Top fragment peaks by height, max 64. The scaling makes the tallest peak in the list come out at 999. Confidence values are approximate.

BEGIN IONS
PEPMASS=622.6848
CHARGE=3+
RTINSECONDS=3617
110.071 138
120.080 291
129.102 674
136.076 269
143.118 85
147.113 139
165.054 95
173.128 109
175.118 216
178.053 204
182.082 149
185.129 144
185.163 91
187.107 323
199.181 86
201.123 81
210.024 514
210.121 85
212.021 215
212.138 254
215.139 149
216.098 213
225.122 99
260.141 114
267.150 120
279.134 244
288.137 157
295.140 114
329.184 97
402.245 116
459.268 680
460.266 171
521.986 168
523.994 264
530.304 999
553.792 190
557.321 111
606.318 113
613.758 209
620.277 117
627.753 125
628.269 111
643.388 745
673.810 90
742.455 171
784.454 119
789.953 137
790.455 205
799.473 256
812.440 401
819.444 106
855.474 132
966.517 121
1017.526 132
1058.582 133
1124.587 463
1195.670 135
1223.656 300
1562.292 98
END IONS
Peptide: (cam)-VMLRPASPGTGVIAGGAVR
Estimated probability: 80%
Measured neutral mass: 1865.033 Da
Marked peaks: y1 at 175.12 | y4 at 402.25 | y5 at 459.27 | y6 at 530.30 | y7 at 643.39 | y8 at 742.46 | y9 at 799.47 | y17 2+ at 789.95 | y18 2+ at 855.47 | b2 at 288.14 | b4 at 557.32 | b7 at 812.44 | b9 at 966.52 | b11 at 1124.59 | b12 at 1223.66 | b11-H2O 2+ at 553.79 | a1 at 129.10 | a2 at 260.14 | internal IA at 185.13 | internal GTG at 216.10 | y17 2+ M+1 at 790.46

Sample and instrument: Sample from Arabidopsis thaliana. The peptides come from proteins digested with trypsin. Spectra from Orbitrap Fusion Lumos, fragmentation method HCD.